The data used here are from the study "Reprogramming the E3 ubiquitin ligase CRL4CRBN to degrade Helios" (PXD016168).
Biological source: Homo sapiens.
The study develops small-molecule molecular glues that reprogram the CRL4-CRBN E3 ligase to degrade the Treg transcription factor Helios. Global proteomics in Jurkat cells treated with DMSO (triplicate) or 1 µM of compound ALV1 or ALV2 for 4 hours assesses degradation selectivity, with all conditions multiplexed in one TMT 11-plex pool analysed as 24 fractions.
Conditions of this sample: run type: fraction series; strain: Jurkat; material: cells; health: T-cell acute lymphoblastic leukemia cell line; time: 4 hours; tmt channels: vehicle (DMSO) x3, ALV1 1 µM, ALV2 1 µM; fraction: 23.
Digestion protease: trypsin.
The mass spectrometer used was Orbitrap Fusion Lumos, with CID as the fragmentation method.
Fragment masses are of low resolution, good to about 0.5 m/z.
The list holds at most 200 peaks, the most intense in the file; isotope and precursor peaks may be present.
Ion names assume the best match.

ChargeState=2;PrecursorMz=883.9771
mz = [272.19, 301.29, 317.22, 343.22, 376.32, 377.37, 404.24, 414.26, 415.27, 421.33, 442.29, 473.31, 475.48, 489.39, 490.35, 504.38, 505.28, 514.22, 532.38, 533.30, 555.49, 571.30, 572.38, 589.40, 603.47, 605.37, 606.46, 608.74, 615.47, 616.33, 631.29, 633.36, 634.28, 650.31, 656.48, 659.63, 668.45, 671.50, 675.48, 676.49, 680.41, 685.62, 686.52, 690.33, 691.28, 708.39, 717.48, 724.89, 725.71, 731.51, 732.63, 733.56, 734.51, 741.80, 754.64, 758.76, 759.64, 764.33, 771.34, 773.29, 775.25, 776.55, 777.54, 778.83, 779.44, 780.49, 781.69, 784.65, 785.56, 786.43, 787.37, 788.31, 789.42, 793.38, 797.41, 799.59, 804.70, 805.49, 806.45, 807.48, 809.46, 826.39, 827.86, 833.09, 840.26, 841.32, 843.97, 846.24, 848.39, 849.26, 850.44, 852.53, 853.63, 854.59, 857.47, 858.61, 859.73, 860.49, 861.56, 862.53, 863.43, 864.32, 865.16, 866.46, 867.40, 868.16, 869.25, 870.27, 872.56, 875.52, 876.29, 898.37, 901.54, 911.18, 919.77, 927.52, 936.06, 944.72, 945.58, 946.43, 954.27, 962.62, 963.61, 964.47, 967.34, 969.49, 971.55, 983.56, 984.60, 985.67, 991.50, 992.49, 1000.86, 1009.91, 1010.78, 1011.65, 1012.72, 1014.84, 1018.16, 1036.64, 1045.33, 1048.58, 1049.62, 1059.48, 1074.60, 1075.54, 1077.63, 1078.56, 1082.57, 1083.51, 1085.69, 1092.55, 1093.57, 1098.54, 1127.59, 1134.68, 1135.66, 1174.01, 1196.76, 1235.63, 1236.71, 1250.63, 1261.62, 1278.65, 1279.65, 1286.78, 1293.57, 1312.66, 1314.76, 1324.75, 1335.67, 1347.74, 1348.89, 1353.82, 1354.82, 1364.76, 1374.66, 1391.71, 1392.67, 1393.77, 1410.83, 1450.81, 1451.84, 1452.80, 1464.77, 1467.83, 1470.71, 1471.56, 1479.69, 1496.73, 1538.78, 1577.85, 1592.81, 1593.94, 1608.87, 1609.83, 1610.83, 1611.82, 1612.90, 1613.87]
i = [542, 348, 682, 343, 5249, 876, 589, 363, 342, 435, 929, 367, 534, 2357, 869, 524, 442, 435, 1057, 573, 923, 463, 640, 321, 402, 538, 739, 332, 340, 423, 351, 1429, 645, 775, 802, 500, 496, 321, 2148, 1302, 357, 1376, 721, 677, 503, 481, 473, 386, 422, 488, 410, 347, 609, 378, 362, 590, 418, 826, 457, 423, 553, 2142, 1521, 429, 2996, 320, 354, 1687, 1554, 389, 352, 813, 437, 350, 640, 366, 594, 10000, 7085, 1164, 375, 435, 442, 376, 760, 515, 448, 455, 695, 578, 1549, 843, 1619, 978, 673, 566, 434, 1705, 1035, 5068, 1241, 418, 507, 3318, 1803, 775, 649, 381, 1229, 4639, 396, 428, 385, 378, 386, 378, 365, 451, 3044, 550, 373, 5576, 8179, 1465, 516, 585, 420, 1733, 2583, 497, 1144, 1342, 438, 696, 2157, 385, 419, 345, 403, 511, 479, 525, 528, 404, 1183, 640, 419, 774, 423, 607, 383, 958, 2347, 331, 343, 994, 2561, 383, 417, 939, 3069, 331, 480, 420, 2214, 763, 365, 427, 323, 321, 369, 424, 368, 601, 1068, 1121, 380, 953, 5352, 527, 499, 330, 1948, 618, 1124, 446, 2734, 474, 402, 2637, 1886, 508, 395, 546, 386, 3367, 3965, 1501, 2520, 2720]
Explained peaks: 805.49 = b6 | 962.62 = y5 | 376.32 = y1 or a2 | 945.58 = y5-NH3 | 489.39 = y2 | 675.48 = y3 | 776.55 = y4 | 633.36 = b4 | 1074.60 = b8-H2O | 991.50 = b7 | 532.38 = b3 | 1134.68 = y7 | 1092.55 = b8 | 1391.71 = b10 | 1235.63 = y8 | 490.35 = y2 isotope | 788.31 = b6-NH3 | 317.22 = b1 | 690.33 = b5 | 634.28 = b4 isotope | 404.24 = b2 | 946.43 = y5-NH3 isotope | 605.37 = a4 | 504.38 = a3 | 1261.62 = b9-NH3 | 789.42 = b6-NH3 isotope | 514.22 = b3-H2O | 616.33 = b4-NH3 | 1278.65 = b9 | 1077.63 = y6 | 1374.66 = b10-NH3 | 1450.81 = y10
First choice: [TMT6plex]-SSQTGDWTWLK[TMT6plex]
Reliability: high
Calculated monoisotopic mass: 1765.9405 Da; Mass error: -0.5 ppm; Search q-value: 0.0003; Protein's organism: Homo sapiens; Measured neutral mass: 1765.940 Da; Stretches of unproven order: none